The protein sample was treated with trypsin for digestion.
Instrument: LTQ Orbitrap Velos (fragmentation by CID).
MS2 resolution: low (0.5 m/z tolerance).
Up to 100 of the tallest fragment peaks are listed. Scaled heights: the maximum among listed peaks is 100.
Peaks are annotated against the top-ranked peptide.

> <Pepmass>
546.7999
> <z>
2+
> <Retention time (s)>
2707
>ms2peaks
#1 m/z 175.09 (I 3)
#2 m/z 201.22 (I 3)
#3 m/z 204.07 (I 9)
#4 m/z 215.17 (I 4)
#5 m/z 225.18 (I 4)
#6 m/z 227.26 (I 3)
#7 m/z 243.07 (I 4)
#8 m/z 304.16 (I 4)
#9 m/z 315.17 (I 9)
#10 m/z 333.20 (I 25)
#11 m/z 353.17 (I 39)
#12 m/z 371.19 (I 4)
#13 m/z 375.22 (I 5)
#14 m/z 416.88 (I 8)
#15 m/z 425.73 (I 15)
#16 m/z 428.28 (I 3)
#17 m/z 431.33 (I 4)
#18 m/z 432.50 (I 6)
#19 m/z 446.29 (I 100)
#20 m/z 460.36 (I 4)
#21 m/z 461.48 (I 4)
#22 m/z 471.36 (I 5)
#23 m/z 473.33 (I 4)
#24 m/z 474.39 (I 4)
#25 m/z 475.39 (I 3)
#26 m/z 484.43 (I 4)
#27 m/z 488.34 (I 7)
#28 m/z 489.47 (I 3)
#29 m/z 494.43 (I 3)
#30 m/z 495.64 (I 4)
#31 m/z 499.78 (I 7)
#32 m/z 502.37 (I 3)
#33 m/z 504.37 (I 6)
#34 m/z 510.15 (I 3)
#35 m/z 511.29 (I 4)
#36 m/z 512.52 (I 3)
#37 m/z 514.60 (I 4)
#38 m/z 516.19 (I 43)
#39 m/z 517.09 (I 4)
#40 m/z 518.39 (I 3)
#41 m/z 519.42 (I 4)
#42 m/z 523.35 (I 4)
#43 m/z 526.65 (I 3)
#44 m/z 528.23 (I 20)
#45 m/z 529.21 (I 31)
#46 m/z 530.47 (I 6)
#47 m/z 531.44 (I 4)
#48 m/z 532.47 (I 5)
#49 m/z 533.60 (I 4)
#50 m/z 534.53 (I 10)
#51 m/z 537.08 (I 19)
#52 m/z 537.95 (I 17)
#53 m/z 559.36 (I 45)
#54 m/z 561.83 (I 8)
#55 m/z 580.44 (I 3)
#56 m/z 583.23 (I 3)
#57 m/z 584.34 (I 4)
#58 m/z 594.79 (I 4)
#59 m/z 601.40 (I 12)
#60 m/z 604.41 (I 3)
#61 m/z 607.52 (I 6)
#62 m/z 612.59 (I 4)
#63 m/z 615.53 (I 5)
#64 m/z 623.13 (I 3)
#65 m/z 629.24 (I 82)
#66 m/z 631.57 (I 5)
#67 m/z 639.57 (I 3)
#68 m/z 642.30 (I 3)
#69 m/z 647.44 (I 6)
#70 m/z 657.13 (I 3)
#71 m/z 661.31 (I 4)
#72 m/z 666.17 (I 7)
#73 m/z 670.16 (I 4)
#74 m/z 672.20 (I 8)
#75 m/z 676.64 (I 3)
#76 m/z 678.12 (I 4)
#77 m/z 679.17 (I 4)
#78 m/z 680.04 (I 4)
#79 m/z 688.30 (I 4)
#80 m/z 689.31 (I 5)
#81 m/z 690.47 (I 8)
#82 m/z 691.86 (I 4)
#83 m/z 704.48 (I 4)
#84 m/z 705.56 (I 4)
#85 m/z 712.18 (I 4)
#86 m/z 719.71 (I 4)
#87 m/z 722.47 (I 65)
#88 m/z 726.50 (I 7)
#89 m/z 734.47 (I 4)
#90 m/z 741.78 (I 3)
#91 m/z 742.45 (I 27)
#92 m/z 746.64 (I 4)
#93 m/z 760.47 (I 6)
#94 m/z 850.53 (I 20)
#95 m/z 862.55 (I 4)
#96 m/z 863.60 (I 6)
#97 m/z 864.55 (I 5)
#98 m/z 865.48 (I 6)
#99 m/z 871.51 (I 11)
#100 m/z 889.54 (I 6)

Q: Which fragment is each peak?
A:
204.07 → y2
215.17 → a2
225.18 → b2-H2O
243.07 → b2
315.17 → y3-H2O
333.20 → y3
353.17 → b3-H2O
371.19 → b3
416.88 → y7-H2O(2+)
425.73 → y7(2+)
428.28 → y4-H2O
446.29 → y4
516.19 → b4-H2O
517.09 → b4-H2O isotope
559.36 → y5
647.44 → b5
722.47 → y6
742.45 → b6-H2O
760.47 → b6
850.53 → y7
871.51 → b7-H2O
889.54 → b7

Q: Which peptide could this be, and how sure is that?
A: ELQYILEGK (0.99)

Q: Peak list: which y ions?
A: y2, y3, y4, y5, y6 and y7.